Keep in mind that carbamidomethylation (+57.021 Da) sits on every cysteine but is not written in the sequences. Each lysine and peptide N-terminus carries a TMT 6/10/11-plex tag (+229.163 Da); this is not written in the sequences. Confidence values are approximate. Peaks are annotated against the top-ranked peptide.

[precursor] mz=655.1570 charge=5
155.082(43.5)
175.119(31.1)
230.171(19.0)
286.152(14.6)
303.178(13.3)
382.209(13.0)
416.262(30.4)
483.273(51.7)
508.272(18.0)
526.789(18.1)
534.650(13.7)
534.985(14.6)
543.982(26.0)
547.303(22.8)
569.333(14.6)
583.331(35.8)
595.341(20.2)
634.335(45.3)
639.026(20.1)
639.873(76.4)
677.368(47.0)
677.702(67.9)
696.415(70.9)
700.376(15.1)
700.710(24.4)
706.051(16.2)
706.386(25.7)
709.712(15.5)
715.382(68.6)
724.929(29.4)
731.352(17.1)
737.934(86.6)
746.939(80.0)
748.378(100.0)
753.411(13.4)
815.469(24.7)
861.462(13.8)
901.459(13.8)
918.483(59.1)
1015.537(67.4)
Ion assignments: 155.082: int(PG), 175.119: y1, 230.171: tag ion, 286.152: y2-17, 303.178: y2, 382.209: int(NLPG), 416.262: y3, 483.273: b6^2, 508.272: y9^2, 526.789: b7^2, 543.982: b12^3, 547.303: y4, 583.331: b8^2, 595.341: b3, 634.335: y5, 639.026: b15^3, 639.873: b9^2, 677.368: b16^3, 677.702: b16^3 M+1, 696.415: b10^2, 715.382: b17^3, 731.352: y6-17, 737.934: b11-18^2, 746.939: b11^2, 748.378: y6, 815.469: b12^2, 861.462: y7, 901.459: y8-17, 918.483: y8, 1015.537: y9
Candidates, best first: {"HLDRVDSILLTHIGDDNLPGINSMLQR": "very high, 99%"}
Elemental formula: C138[13C]4H236N41[15N]O44S
Calculated monoisotopic mass: 3270.7346 Da
Precursor mass error: +4.3 ppm
Protein: Microtubule-associated protein 1B (Map1b, P14873)
Order taken from the database: H1-D3, R4-D6, I13-D15

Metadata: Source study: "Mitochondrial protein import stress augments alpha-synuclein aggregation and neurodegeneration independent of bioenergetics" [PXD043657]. Sample species: Mus musculus. The sample: material: spinal cord, Triton X-100 insoluble fraction; extract: 0.5% Triton X-100 insoluble fraction. Enzymatic digestion was performed using trypsin. For these measurements the instrument was Orbitrap Fusion Lumos.